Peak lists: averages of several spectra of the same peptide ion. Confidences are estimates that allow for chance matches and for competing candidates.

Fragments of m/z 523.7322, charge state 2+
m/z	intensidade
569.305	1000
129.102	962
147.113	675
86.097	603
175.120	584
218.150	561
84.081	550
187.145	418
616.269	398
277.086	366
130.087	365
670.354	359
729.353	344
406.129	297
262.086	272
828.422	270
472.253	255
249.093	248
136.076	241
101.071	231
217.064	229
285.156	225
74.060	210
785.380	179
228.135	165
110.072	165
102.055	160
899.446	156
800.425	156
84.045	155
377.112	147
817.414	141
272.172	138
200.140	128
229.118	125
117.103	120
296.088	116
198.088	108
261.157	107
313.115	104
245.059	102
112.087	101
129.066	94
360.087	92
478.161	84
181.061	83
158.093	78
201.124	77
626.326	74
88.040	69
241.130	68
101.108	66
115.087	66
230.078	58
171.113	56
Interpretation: M[+15.9949]NDTPPAER
Match probability: 0.99
Alternatives: nothing close
Elemental formula: C41H67N13O17S | Bond coverage: 5 of 8 | Organism: Escherichia coli | Order not fixed by the main ion series: M1-N2, P6-E8
Peaks accounted for: 74.060 (T immonium); 84.045 (E-H2O immonium); 88.040 (D immonium); 102.055 (E immonium); 112.087 (R-NH3 immonium); 158.093 (y1-NH3); 175.120 (y1); 198.088 (b2-CH4SO); 245.059 (b2-NH3); 262.086 (b2); 285.156 (y5(2+)); 313.115 (b3-CH4SO); 360.087 (b3-NH3); 377.112 (b3); 472.253 (y4); 478.161 (b4); 569.305 (y5); 670.354 (y6); 785.380 (y7)

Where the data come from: The biological material was derived from Escherichia coli. Which fragmentation method? HCD.